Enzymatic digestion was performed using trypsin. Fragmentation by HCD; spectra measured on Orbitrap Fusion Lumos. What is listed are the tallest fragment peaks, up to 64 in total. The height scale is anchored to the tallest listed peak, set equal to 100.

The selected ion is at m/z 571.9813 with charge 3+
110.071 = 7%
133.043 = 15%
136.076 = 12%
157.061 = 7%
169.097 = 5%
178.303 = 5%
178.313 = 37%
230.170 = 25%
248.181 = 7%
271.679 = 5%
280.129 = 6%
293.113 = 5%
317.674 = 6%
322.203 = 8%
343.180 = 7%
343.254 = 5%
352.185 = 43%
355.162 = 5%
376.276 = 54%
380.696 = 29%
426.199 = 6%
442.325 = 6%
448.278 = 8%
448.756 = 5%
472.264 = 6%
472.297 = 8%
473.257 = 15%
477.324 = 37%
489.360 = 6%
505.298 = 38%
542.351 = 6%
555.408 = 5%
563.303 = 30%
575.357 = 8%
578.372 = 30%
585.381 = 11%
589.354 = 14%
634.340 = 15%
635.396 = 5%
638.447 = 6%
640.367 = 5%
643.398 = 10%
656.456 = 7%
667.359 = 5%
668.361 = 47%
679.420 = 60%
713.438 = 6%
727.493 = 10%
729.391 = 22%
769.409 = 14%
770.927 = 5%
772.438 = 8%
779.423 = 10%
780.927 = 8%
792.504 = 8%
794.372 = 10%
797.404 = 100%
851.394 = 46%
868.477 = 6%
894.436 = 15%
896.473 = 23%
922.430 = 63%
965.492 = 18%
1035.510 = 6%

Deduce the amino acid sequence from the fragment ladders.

Precursor neutral mass is 1712.922 Da (m/z 571.9813, charge state 3+).

From the C-terminus, the y series, with water plus one proton (19.018) as its origin:
y1 376.276: +357.258 = K(+229.16)
y2 477.324: +101.048 = T
y3 578.372: +101.048 = T
y4 679.420: +101.048 = T
y5 792.504: +113.084 = L/I
From the last y ion to the intact peptide (MH+): 921.43 = a gap that this step does not resolve

b series, read from the N-terminus, starting from a proton (1.007):
b2 448.278: +447.271 = perhaps A + F, after taking off the terminal +229.16 (order unknown)
b3 563.303: +115.025 = maybe D
b4 634.340: +71.037 = A
b5 794.372: +160.032 = C(+57.02)
b6 851.394: +57.022 = G
b7 922.430: +71.036 = A
b8 1035.510: +113.080 = L/I

Reading, N- to C-terminus: {447.271}{115.025}AC[Carbamidomethyl]GALTTTK[TMT6plex] (unresolved stretches are given as masses). Read L as L or I.

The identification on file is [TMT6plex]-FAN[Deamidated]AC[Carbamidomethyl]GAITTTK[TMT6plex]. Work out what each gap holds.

447.271 Da is [TMT6plex]-FA, whose residues add up to 447.268.
115.025 Da is N[Deamidated], whose residues add up to 115.027.
The peptide's calculated mass is 1712.917 Da.

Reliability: 0.99
Annotated peaks: 133.04 immonium C(cam), 230.17 tag ion, 376.28 y1, 448.28 b2, 477.32 y2, 563.30 b3, 578.37 y3, 634.34 b4, 679.42 y4, 792.50 y5, 794.37 b5, 851.39 b6, 894.44 a7, 922.43 b7, 1035.51 b8